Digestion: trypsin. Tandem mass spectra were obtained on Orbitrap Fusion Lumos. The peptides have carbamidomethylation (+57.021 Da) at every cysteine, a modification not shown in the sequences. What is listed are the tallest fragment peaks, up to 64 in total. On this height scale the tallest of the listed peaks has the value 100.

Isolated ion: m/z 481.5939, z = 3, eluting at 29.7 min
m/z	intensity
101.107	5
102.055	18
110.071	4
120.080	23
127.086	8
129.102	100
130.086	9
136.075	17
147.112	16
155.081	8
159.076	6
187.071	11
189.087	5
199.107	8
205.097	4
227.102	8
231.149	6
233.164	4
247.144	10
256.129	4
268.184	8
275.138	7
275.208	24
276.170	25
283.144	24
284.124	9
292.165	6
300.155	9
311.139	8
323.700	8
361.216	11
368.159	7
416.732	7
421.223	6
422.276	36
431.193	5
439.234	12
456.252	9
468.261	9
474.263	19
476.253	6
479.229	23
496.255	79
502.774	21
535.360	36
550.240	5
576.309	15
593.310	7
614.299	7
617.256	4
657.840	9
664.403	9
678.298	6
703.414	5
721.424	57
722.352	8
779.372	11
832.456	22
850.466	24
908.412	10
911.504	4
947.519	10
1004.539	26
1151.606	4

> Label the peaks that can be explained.
147.11 y1 +K | 275.21 y2 +K | 422.28 y3 +F | 535.36 y4 +L | 268.18 y4^2+ | 664.40 y5 +E | 721.42 y6 +G | 361.22 y6^2+ | 850.47 y7 +E | 947.52 y8 +P | 474.26 y8^2+ | 1004.54 y9 +G | 502.77 y9^2+ | 1151.61 y10 +F | 576.31 y10^2+ | 657.84 y11^2+ +Y | 292.17 b2 +KY | 439.23 b3 +F | 496.26 b4 +G | 593.31 b5 +P | 722.35 b6 +E | 779.37 b7 +G | 908.41 b8 +E | 129.10 y1-H2O | 130.09 y1-NH3 | 323.70 y5-H2O^2+ | 703.41 y6-H2O | 832.46 y7-H2O | 416.73 y7-H2O^2+ | 275.14 b2-NH3 | 421.22 b3-H2O | 479.23 b4-NH3 | 101.11 a1 | 468.26 a4 | 127.09 int(GP-CO) | 155.08 int(GP) | 159.08 int(EG-CO) | 187.07 int(EG) | 199.11 int(PE-CO) | 205.10 int(FG) | 227.10 int(PE) | 276.17 int(FK) | 283.14 int(YF-CO) | 284.12 int(GPE) | 300.16 int(GEL) | 311.14 int(YF) | 368.16 int(YFG) | 431.19 int(FGPE) | 102.06 imm E | 120.08 imm F | 136.08 imm Y

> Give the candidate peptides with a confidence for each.
KYFGPEGELFKK
Chance of being right: 99%

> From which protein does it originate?
Outer membrane protein H (PI172_0086, A0AAD1BFQ7), residues 103 to 114; number of other genes with the same peptide: 4.